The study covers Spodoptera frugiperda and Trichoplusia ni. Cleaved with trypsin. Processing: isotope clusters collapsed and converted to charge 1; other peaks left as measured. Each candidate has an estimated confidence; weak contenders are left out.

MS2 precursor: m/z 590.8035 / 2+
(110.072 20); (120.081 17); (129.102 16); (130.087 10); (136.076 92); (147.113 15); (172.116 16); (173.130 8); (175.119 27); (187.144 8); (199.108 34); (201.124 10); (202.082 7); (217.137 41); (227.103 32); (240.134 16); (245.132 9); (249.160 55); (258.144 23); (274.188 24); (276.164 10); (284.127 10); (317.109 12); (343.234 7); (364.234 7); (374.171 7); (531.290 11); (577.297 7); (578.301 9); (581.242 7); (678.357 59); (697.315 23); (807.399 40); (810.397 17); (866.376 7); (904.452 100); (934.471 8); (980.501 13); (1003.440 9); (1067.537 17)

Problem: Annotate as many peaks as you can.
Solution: 904.452 (y7), 136.076 (Imm-Y), 678.357 (y5), 249.160 (a2), 807.399 (y6), 199.108 (internal PE-CO), 227.103 (internal PE), 175.119 (y1), 274.188 (y2), 120.081 (Imm-F), 531.290 (y4), 374.171 (internal PEF)

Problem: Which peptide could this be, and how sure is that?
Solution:
#1 YLPEFQEVR (99%)

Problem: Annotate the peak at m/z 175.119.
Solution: Peak m/z 175.119 -> y1: the last residue (R), charge 1+.

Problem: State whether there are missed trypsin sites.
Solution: None present.